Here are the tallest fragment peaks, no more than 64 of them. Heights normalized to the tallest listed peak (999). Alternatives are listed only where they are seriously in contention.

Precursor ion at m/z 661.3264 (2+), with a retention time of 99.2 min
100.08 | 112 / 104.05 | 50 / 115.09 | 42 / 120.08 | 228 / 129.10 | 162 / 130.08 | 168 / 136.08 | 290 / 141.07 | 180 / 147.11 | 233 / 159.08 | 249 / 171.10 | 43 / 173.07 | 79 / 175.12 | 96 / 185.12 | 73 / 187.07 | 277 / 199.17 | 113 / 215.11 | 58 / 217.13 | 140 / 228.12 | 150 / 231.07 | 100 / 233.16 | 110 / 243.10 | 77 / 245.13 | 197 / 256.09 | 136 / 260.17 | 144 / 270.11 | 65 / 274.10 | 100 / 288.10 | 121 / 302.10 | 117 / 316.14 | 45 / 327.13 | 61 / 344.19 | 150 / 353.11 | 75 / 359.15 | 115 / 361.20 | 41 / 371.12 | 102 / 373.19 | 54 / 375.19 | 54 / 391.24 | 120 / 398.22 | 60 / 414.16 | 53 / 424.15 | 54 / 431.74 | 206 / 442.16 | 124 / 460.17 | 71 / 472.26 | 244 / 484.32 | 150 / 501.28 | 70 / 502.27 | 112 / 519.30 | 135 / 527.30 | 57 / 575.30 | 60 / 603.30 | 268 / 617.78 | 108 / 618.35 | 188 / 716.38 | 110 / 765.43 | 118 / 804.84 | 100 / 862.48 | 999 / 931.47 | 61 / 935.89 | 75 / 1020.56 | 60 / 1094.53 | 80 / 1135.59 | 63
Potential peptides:
1. ADDGTPFVQMIK - 0.99
Molecular formula: C58H92N14O19S
Calculated monoisotopic mass: 1320.6384 Da
Mass error: -0.1 ppm
Bonds covered: 6 of 11
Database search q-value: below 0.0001
Protein's organism: Gallus gallus
Order not fixed by the main ion series: A1-D2, G4-T5, F7-V8, M10-K12
Peak identities:
100.08 | 112 = ? / 104.05 | 50 = immonium M / 115.09 | 42 = ? / 120.08 | 228 = immonium F / 129.10 | 162 = ? / 130.08 | 168 = ? / 136.08 | 290 = ? / 141.07 | 180 = ? / 147.11 | 233 = ? / 159.08 | 249 = a2 / 171.10 | 43 = ? / 173.07 | 79 = ? / 175.12 | 96 = ? / 185.12 | 73 = ? / 187.07 | 277 = b2 / 199.17 | 113 = ? / 215.11 | 58 = ? / 217.13 | 140 = ? / 228.12 | 150 = ? / 231.07 | 100 = ? / 233.16 | 110 = ? / 243.10 | 77 = ? / 245.13 | 197 = ? / 256.09 | 136 = ? / 260.17 | 144 = ? / 270.11 | 65 = ? / 274.10 | 100 = a3 / 288.10 | 121 = ? / 302.10 | 117 = b3 / 316.14 | 45 = ? / 327.13 | 61 = ? / 344.19 | 150 = ? / 353.11 | 75 = ? / 359.15 | 115 = ? / 361.20 | 41 = ? / 371.12 | 102 = ? / 373.19 | 54 = ? / 375.19 | 54 = ? / 391.24 | 120 = y3 / 398.22 | 60 = ? / 414.16 | 53 = ? / 424.15 | 54 = ? / 431.74 | 206 = ? / 442.16 | 124 = b5-H2O / 460.17 | 71 = b5 / 472.26 | 244 = int(PFVQ) / 484.32 | 150 = ? / 501.28 | 70 = ? / 502.27 | 112 = y4-NH3 / 519.30 | 135 = y4 / 527.30 | 57 = ? / 575.30 | 60 = ? / 603.30 | 268 = int(PFVQM) / 617.78 | 108 = ? / 618.35 | 188 = ? / 716.38 | 110 = int(PFVQMI) / 765.43 | 118 = y6 / 804.84 | 100 = ? / 862.48 | 999 = y7 / 931.47 | 61 = ? / 935.89 | 75 = ? / 1020.56 | 60 = y9 / 1094.53 | 80 = ? / 1135.59 | 63 = y10

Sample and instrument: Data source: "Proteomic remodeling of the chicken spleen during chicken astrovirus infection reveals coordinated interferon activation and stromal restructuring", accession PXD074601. The sample is from Gallus gallus. Sample conditions: strain: specific-pathogen-free White Leghorn; material: spleen; time: 4 days post-infection. The protease here was trypsin. Instrument used: Q Exactive.